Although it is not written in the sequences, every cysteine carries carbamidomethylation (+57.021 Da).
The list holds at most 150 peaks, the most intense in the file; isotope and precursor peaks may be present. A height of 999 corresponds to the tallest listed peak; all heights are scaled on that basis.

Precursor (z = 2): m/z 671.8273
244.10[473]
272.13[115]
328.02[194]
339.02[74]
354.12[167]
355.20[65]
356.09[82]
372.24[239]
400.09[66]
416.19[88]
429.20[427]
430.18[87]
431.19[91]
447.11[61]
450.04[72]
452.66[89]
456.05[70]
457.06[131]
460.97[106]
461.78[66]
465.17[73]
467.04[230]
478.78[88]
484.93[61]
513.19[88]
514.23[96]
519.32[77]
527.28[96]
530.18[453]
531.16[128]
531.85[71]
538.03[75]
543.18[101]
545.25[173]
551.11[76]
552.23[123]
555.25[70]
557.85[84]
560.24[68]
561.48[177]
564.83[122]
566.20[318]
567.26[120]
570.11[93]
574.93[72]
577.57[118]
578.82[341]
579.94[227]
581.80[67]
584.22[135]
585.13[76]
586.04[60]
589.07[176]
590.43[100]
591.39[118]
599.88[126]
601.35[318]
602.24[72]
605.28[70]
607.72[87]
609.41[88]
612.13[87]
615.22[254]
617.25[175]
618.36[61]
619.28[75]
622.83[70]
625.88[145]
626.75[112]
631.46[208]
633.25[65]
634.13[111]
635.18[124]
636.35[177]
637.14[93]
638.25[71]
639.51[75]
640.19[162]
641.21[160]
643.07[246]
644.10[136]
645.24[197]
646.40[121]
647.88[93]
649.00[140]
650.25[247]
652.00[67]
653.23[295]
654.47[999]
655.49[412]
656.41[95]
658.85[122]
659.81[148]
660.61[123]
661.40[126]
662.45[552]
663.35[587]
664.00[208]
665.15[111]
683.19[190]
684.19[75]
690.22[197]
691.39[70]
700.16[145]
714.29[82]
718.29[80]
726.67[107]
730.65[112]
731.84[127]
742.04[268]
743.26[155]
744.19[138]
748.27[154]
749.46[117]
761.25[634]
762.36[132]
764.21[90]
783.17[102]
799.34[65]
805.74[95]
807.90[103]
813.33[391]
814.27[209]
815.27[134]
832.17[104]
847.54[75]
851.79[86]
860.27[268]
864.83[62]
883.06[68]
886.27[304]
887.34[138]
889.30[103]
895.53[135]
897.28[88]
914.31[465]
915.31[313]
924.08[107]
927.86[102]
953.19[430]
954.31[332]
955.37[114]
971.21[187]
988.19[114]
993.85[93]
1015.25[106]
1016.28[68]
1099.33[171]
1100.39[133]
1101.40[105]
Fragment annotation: y2 = 244.10 | b3 = 328.02 | y3-H2O = 354.12 | y3 = 372.24 | y4 = 429.20 | y4 isotope = 430.18 | b4 = 457.06 | y6 = 601.35 | y6 isotope = 602.24 | b6 = 643.07 | b6 isotope = 644.10 | precursor-H2O 2+ = 662.45 | y9 = 886.27 | y9 isotope = 887.34 | b9 = 914.31 | b9 isotope = 915.31 | b10 = 971.21 | b11 = 1099.33 | b11 isotope = 1100.39
Match: [+42.0106]-ADVEADVTAGQPK (prob. 0.95)
Mods: acetylation on the N-terminus
Monoisotopic mass: 1341.6412 Da
Error: -0.9 ppm
Matched intensity: 20%
Bonds covered: 7 of 12
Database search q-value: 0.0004
Observed mass: 1341.640 Da
Order taken from the database: A1-V3, A5-D6, T8-A9, P12-K13

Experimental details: The digest was prepared with trypsin. Note that fragmentation was by CID. Expect fragment mass errors of up to 0.5 m/z.